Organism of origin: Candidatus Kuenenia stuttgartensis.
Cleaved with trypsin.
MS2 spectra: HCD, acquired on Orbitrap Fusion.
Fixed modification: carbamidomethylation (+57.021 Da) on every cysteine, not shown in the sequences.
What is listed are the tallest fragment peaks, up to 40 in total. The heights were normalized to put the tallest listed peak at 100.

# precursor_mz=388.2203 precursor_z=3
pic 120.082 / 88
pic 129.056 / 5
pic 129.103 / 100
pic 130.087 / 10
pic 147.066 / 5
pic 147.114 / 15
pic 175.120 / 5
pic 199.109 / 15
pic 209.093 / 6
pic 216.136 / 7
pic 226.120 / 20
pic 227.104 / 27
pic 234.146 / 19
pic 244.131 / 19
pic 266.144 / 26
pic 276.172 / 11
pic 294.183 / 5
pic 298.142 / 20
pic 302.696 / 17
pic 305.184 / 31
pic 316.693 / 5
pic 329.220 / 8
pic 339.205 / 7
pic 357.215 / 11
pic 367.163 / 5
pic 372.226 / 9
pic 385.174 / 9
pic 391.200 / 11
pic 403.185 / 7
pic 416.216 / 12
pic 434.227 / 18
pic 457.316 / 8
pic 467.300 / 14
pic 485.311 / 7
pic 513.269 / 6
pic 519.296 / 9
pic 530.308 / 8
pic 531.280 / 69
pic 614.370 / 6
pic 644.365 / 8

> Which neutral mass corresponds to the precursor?
It is 1161.639 Da, since (m/z − 1.00728) × 3 gives that value.

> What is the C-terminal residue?
Residue: lysine (K).

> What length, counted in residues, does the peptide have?
A total of 10 residues.

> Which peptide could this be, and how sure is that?
#1 FKDKIPEASK [near certain]

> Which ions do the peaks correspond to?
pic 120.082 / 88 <immonium F>
pic 129.056 / 5 <none>
pic 129.103 / 100 <y1-H2O>
pic 130.087 / 10 <y1-NH3>
pic 147.066 / 5 <none>
pic 147.114 / 15 <y1>
pic 175.120 / 5 <none>
pic 199.109 / 15 <int PE-CO>
pic 209.093 / 6 <int PE-H2O>
pic 216.136 / 7 <y2-H2O>
pic 226.120 / 20 <none>
pic 227.104 / 27 <int PE>
pic 234.146 / 19 <y2>
pic 244.131 / 19 <int KD>
pic 266.144 / 26 <y5^2>
pic 276.172 / 11 <b2>
pic 294.183 / 5 <none>
pic 298.142 / 20 <int PEA>
pic 302.696 / 17 <none>
pic 305.184 / 31 <y3>
pic 316.693 / 5 <b5^2>
pic 329.220 / 8 <none>
pic 339.205 / 7 <none>
pic 357.215 / 11 <int DKI>
pic 367.163 / 5 <none>
pic 372.226 / 9 <int KDK>
pic 385.174 / 9 <int PEAS>
pic 391.200 / 11 <b3>
pic 403.185 / 7 <none>
pic 416.216 / 12 <y4-H2O>
pic 434.227 / 18 <y4>
pic 457.316 / 8 <none>
pic 467.300 / 14 <none>
pic 485.311 / 7 <int KDKI>
pic 513.269 / 6 <y5-H2O>
pic 519.296 / 9 <b4>
pic 530.308 / 8 <none>
pic 531.280 / 69 <y5>
pic 614.370 / 6 <b5-H2O>
pic 644.365 / 8 <y6>

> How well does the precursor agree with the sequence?
Theoretical m/z 388.2204; mass error -0.3 ppm.

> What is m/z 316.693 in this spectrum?
The ion observed at m/z 316.693 is b5^2. It represents the first 5 residues (FKDKI), charge 2+.